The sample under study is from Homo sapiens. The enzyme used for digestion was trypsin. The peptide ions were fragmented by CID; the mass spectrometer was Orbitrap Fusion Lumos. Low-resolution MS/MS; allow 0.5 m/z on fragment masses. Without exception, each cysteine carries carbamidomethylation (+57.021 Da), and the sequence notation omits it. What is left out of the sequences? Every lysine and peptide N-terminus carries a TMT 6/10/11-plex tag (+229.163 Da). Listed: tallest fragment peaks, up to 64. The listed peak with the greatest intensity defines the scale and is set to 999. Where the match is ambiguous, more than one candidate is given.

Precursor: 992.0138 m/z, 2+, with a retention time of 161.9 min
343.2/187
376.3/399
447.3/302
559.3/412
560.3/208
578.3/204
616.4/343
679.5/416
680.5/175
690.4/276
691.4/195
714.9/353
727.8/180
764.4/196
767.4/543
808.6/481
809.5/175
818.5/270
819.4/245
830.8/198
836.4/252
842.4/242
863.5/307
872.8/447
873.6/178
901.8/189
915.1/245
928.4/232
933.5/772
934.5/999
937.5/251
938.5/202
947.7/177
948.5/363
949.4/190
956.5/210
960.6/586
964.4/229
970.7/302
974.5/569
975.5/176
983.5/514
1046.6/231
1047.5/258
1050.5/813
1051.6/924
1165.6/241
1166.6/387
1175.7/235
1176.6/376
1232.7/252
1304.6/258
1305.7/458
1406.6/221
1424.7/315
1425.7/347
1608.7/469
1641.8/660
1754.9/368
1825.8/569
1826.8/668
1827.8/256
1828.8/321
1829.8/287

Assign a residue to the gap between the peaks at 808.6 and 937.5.
With a residue mass of 129.0, glutamate (E) matches the gap of 128.9.

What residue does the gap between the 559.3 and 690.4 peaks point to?
The difference is 131.1, which corresponds to methionine (M), residue mass 131.0.

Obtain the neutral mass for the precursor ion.
Mass (neutral) 1982.013 Da, computed as (m/z − 1.00728) × 2.

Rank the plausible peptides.
LSEMQDLEETMAK (0.99)

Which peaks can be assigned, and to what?
376.3: y1; 447.3: y2; 578.3: y3; 679.5: y4; 808.6: y5; 937.5: y6; 1050.5: y7; 1165.6: y8; 1424.7: y10; 343.2: b1; 559.3: b3; 690.4: b4; 818.5: b5; 933.5: b6; 1046.6: b7; 1175.7: b8; 1304.6: b9; 1406.6: y10-18; 983.5: p-18^2; 680.5: y4 13C; 809.5: y5 13C; 1425.7: y10 13C